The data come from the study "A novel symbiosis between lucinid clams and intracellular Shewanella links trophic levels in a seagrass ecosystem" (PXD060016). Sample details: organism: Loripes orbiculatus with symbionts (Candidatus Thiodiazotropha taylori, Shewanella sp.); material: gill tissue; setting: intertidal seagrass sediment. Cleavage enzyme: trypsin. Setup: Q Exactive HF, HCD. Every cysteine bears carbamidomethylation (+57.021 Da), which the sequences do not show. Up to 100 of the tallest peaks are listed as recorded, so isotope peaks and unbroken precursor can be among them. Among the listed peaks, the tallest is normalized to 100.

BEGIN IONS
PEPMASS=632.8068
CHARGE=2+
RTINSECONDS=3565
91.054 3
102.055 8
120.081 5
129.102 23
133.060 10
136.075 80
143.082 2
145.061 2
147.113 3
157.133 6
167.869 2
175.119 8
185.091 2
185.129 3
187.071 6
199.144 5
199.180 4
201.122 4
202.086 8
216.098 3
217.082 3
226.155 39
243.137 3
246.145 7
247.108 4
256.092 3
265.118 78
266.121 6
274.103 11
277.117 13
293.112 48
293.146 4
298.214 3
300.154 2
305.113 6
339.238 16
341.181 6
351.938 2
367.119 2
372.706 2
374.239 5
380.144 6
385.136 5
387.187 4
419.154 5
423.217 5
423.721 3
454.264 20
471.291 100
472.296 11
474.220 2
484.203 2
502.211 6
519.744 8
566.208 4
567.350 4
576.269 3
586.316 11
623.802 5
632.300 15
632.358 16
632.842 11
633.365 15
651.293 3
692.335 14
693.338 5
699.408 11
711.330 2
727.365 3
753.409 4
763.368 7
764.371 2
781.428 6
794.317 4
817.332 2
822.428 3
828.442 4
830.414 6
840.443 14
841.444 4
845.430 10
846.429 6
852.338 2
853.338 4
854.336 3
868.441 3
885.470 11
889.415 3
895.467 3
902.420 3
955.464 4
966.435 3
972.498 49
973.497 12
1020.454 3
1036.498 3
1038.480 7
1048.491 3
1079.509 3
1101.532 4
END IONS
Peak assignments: E immonium 102.06; y(1) 133.06; Y immonium 136.08; internal-SG 145.06; internal-GE 187.07; internal-ES 217.08; internal-PK 226.16; y(2) 246.15; internal-ESG-H2O 256.09; a(2) 265.12; a(2) isotope 266.12; internal-ESG 274.10; b(2) 293.11; internal-GEL 300.15; internal-PKI 339.24; internal-DPK 341.18; y(3) 374.24; b(3) 380.14; internal-SGEL 387.19; b(4)-H2O 419.15; y(4)-NH3 454.26; y(4) 471.29; y(4) isotope 472.30; b(5) 566.21; y(5) 586.32; precursor-H2O++ 623.80; y(6) 699.41; b(7) 794.32; y(7) 828.44; y(8)-NH3 868.44; y(8) 885.47; y(9)-NH3 955.46; y(9) 972.50; y(9) isotope 973.50; y(10) 1101.53
Plausible peptides:
1) YESGELDPKIN (confidence 99%)
Theoretical neutral mass: 1263.5983 Da
Cleavages seen: 10 of 10
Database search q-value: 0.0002
Protein match: Fructose-1,6-bisphosphate aldolase (fba, A0A9E4U1K2)
Residues: 344-354
Order not fixed by the main ion series: none